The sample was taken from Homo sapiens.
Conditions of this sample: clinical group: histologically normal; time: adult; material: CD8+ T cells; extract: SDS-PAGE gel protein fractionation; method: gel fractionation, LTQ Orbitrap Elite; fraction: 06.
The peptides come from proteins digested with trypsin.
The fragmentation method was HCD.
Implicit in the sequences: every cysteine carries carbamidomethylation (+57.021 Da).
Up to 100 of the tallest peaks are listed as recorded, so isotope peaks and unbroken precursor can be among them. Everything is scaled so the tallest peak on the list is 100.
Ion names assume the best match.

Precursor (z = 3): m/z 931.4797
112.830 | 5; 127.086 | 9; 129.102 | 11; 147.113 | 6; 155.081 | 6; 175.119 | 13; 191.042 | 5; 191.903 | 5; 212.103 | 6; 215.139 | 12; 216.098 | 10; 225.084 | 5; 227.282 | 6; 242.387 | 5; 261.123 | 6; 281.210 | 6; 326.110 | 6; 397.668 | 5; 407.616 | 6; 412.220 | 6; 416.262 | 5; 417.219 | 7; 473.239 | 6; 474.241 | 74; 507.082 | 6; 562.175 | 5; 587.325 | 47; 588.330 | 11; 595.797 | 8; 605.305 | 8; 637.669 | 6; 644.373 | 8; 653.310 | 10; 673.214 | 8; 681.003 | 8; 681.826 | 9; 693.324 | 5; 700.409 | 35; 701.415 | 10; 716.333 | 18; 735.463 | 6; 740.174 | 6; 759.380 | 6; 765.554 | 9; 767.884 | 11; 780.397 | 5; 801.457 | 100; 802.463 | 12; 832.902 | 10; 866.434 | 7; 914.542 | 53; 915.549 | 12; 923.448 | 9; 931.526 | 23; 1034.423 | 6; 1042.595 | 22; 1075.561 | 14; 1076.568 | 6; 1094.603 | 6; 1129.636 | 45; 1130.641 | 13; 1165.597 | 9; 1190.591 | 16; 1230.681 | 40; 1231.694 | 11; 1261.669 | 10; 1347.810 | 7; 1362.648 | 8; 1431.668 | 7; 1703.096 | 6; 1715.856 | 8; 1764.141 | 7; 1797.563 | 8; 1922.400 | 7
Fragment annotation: y_8 801.457; y_5 474.241; y_9 914.542; y_6 587.325; y_11 1129.636; y_12 1230.681; y_7 700.409; y_10 1042.595; b_15-H2O 2+ 716.333; b_12 1190.591; b_11 1075.561; y_11 isotope 1130.641; y_1 175.119; y_9 isotope 915.549; y_8 isotope 802.463; int. TL 215.139; y_12 isotope 1231.694; y_6 isotope 588.330; y_7 isotope 701.415; int. SQ 216.098; a_2 127.086; b_12 2+ 595.797; b_7-H2O 605.305; y_4 417.219; b_11 isotope 1076.568; b_2 155.081; int. PSVQ 412.220; b_3 212.103
Plausible peptides:
1. GPGPSVQHTTLN(deam)GDSLTSQLTLLGGNAR - confident, 99%
Precursor mass error: +2.6 ppm
Protein: Caspase recruitment domain-containing protein 11 (CARD11, Q9BXL7)
Residues: 661-688
Order taken from the database: G1-P2, P4-L11, G13-L16, G25-A27